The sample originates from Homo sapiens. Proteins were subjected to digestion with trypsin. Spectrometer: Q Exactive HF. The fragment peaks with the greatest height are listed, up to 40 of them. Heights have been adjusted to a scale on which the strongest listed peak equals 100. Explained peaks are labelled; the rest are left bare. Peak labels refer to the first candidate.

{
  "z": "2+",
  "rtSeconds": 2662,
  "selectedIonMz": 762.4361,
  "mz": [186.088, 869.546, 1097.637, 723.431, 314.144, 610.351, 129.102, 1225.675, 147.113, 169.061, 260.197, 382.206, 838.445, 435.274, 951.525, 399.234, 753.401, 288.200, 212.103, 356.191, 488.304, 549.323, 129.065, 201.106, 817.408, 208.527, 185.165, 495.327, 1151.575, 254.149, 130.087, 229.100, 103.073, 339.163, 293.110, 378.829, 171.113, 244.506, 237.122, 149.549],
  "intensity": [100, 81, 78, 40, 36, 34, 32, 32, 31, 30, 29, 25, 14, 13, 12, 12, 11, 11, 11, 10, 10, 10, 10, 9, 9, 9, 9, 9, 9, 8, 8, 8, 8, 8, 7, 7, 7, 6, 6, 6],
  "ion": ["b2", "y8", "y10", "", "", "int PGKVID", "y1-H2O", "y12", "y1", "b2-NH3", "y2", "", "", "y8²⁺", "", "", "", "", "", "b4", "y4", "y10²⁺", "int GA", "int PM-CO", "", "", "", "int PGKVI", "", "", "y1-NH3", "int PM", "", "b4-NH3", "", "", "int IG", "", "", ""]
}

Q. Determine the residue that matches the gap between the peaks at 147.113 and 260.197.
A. Taking the difference yields 113.084, in agreement with leucine or isoleucine (L/I), residue mass 113.084.

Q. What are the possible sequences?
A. {"GQIGAPMPGKVIDIK": 0.99}

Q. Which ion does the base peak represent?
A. m/z 186.088 is assigned as b2, that is, the first 2 residues (GQ), charge 1+.